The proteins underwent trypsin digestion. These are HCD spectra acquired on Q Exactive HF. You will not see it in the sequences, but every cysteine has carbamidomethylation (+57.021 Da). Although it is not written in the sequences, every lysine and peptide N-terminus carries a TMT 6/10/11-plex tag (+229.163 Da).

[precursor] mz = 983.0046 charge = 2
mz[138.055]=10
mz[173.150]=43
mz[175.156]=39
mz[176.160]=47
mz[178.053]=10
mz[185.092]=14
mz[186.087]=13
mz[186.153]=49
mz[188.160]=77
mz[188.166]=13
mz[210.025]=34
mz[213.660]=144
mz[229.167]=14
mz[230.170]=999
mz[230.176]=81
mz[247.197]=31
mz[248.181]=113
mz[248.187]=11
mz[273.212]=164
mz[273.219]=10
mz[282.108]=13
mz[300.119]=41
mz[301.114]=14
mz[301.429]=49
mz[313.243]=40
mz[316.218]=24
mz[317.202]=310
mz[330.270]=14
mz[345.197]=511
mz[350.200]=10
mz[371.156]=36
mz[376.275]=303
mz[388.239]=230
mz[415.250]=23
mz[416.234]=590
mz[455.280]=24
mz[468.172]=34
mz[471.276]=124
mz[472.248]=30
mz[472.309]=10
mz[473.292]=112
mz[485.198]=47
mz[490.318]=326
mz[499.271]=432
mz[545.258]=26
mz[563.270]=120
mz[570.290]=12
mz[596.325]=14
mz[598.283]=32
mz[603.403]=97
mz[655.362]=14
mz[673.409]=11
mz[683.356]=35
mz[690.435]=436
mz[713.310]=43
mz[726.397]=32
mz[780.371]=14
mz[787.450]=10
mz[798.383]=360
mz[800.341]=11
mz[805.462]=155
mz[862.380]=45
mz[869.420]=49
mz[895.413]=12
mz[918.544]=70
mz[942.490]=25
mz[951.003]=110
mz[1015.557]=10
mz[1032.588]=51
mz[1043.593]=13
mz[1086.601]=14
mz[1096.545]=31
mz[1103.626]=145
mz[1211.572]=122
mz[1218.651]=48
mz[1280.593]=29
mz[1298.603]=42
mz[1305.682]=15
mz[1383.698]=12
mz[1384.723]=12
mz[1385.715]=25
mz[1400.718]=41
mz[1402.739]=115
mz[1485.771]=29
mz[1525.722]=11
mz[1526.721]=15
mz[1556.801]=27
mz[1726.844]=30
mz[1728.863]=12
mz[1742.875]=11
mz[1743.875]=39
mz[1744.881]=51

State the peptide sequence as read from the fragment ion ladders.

The neutral mass is 1963.995 Da for the 2+ precursor at m/z 983.0046.

y ions: C-terminus first, starting mass water plus a proton (19.018):
y1 376.275: +357.257 = K(+229.16)
y2 490.318: +114.043 = N
y3 603.403: +113.085 = L/I
y4 690.435: +87.032 = S
y5 805.462: +115.027 = possibly D
y6 918.544: +113.082 = L/I
y7 1032.588: +114.044 = N
y8 1103.626: +71.038 = A
y9 1218.651: +115.025 = D
y10 1305.682: +87.031 = S
y11 1402.739: +97.057 = P
End of the y ladder to MH+: 562.26 = possibly M(+15.99) + W, after taking off the terminal +229.16 (order not shown)

b ladder (N-terminus first), start = proton (1.007):
b1 345.197: +344.190 = D with the terminal +229.16
b2 416.234: +71.037 = A
b3 563.270: +147.036 = M(+15.99)
b 862.380: +299.110 = a gap (residues unknown)

From these steps alone: DAM(+15.99)PSDANL{115.027}SLNK. Mass does not tell L from I, so L stands for either.

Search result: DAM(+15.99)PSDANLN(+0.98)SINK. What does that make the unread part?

115.027 Da is N(+0.98), whose residues add up to 115.027.
The peptide's calculated mass is 1963.993 Da.

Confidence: confident
Peak assignments:
mz,ion
185.092,internal-PS
186.087,internal-AN
230.170,whole tag
282.108,internal-PSD-H2O
300.119,internal-PSD
301.114,internal-DAN
317.202,a1
345.197,b1
371.156,internal-PSDA
376.275,y1
388.239,a2
416.234,b2
472.309,y2-H2O
473.292,y2-NH3
485.198,internal-PSDAN
490.318,y2
499.271,b3-CH4SO
545.258,b3-H2O
563.270,b3
596.325,b4-CH4SO
598.283,internal-PSDANL
603.403,y3
673.409,y4-NH3
683.356,b5-CH4SO
690.435,y4
787.450,y5-H2O
798.383,b6-CH4SO
805.462,y5
862.380,b6
869.420,b7-CH4SO
918.544,y6
951.003,parent-CH4SO++
1015.557,y7-NH3
1032.588,y7
1086.601,y8-NH3
1096.545,b9-CH4SO
1103.626,y8
1211.572,b10-CH4SO
1218.651,y9
1298.603,b11-CH4SO
1305.682,y10
1384.723,y11-H2O
1385.715,y11-NH3
1402.739,y11
1485.771,y12-CH4SO
1556.801,y13-CH4SO